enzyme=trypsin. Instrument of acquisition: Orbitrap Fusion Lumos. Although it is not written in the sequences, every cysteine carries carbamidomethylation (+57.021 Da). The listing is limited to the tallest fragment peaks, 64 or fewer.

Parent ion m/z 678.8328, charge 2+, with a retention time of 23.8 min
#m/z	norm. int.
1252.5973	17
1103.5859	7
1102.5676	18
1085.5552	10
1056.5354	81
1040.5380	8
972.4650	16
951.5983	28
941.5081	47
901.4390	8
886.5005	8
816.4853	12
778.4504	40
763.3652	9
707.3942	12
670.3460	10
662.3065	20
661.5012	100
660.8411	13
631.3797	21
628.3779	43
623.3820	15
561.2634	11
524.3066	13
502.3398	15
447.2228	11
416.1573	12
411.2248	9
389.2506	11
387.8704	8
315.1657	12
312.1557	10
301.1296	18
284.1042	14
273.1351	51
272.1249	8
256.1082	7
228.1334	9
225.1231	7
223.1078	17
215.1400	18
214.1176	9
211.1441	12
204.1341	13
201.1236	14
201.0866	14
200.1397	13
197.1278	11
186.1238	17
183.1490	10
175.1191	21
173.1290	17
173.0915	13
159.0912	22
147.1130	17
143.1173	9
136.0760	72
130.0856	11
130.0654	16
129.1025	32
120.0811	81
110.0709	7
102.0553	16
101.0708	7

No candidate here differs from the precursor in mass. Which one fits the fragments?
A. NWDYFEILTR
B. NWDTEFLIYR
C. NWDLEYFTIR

NWDYFEILTR, candidate A. Per candidate, the matched b and y ions number 9 for A, 5 for B and 6 for C.

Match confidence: 0.99
Peak labels: y1 (175.1191), y3 (389.2506), y4 (502.3398), y5 (631.3797), y6 (778.4504), y7 (941.5081), y8 (1056.5354), b2 (301.1296), b3 (416.1573), b2-NH3 (284.1042), a2 (273.1351), int LT-H2O (197.1278), int LT (215.1400), imm(E) (102.0553), imm(F) (120.0811), imm(Y) (136.0760), imm(W) (159.0912)